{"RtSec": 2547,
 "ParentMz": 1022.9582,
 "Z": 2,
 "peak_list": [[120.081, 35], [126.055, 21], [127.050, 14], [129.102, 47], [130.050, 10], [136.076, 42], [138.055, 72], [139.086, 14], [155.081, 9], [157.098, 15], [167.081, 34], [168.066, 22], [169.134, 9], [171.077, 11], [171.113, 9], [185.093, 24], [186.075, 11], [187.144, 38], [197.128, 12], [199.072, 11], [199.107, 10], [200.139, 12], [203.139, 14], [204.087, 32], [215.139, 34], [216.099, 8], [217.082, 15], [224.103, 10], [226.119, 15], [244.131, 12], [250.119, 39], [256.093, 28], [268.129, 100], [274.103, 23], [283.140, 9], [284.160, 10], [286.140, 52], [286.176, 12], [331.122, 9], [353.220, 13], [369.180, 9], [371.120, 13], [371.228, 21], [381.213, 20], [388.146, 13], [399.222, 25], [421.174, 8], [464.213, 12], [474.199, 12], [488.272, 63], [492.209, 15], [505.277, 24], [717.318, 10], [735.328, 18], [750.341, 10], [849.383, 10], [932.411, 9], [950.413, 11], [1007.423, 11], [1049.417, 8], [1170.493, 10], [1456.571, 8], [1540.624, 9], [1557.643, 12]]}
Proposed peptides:
1) GSEFAKDNTGYGNDTPSTLA: 0.99
Modifications: none | Chemical formula: C86H129N23O35 | Explained intensity: 46% | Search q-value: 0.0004 | Precursor neutral mass: 2043.902 Da | Peptide ends: one end was not made by the enzyme | Stretches of unproven order: G1-E3, K6-D7, G12-D14, P16-T18, L19-A20
Identified fragments:
mz,ion
203.139,y2 +LA
488.272,y5 +PST
274.103,b3 +GSE
421.174,b4 +F
492.209,b5 +A
735.328,b7 +KD
849.383,b8 +N
950.413,b9 +T
1007.423,b10 +G
1170.493,b11 +Y
1456.571,b14 +GND
1557.643,b15 +T
286.176,y3-H2O
127.050,b2-H2O
256.093,b3-H2O
474.199,b5-H2O
717.318,b7-H2O
932.411,b9-H2O
1540.624,b15-NH3
464.213,a5
268.129,int. TPS-H2O
286.140,int. TPS
331.122,int. DNT
388.146,int. DNTG
399.222,int. PSTL
120.081,imm(F)
136.076,imm(Y)

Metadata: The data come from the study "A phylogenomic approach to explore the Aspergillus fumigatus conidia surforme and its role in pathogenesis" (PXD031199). Digestion of the proteins employed trypsin. MS used: Q Exactive HF.